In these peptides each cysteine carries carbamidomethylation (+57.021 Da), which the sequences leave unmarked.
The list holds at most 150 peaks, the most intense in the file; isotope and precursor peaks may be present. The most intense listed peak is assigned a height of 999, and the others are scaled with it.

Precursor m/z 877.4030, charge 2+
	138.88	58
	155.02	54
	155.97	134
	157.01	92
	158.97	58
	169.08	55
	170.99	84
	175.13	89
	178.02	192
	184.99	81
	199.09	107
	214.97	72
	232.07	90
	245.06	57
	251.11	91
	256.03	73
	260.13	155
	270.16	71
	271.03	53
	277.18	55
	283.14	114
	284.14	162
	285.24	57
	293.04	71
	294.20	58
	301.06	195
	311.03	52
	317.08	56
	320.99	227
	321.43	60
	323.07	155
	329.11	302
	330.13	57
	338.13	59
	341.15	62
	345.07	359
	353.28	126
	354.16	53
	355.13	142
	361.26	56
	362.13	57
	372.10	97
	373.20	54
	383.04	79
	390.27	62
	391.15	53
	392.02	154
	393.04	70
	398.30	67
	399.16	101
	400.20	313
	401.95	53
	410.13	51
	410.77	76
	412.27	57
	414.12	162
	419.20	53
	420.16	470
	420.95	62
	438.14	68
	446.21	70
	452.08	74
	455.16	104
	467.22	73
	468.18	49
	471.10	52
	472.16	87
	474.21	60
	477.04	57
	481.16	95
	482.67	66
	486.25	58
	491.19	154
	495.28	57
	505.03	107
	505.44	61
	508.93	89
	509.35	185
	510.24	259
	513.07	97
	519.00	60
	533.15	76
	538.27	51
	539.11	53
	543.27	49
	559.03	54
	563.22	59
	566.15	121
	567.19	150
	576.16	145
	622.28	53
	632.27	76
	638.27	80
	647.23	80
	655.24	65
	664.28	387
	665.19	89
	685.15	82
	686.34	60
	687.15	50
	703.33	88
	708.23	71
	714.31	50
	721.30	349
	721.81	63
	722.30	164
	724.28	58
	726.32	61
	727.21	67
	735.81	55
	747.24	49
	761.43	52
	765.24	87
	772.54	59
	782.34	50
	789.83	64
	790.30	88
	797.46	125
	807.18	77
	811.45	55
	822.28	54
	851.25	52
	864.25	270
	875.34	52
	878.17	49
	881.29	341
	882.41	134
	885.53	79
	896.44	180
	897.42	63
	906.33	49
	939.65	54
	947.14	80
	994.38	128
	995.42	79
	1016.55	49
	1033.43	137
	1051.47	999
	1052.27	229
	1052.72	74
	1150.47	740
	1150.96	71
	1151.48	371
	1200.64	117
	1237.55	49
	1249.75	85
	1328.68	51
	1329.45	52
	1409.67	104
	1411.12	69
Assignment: LACCVVGLCGPGPWAH 0.99
Modifications: only the fixed ones | Molecular formula: C76H116N22O20S3 | Monoisotopic mass: 1752.7898 Da | Cleavages seen: 12 of 15 | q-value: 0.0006
Annotation: y1+ 155.97, y4+ 510.24, y5+ 567.19, y6+ 664.28, y7+ 721.30, y8+ 881.29, y9+ 994.38, y10+ 1051.47, y11+ 1150.47, y13+ 1409.67, b2+ 184.99, b3+ 345.07, b4+ 505.03, b6+ 703.33, b9+ 1033.43, a3+ 317.08, a5+ or y11++ 576.16, immonium W 158.97, y6+ isotope 665.19, y8+ isotope 882.41, y9+ isotope 995.42

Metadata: The sample was digested using trypsin. Precursor fragmentation: HCD. Fragments were measured at unit resolution, so match them within 0.5 m/z.